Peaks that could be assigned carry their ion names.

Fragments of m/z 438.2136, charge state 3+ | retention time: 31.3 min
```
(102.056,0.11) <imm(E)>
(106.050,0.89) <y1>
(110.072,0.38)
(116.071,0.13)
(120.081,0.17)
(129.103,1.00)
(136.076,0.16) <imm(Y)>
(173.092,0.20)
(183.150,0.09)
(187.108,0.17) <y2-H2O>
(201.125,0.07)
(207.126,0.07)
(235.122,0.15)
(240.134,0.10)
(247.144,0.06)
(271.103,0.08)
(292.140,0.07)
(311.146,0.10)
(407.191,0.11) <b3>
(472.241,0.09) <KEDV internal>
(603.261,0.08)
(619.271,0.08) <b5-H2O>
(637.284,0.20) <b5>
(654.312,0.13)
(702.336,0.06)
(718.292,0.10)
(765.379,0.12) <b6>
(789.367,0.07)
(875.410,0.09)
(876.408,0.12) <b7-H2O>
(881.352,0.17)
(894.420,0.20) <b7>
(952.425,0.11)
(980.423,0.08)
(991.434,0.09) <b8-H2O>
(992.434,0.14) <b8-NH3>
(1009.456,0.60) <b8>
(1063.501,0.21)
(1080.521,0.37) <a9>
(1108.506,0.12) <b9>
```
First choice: KYDTEKEDVVS
How sure: 0.99
PTMs: none | Theoretical neutral mass: 1311.6194 Da | Mass error: -0.3 ppm | Share of listed intensity explained: 49% | Bond coverage: 7 of 10 | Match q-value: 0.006 | Source protein: Matrix metalloproteinase-20 (MMP20, O60882) | Protein positions: 463-473 | Order not shown by the fragments: K1-D3, T4-E5

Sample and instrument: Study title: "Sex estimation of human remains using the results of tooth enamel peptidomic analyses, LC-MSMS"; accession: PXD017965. The sample under study is from Homo sapiens. Conditions of this sample: material: tooth enamel (archaeological remains). Enzyme: none (no digestion step). The mass spectrometer used for acquisition was Q Exactive.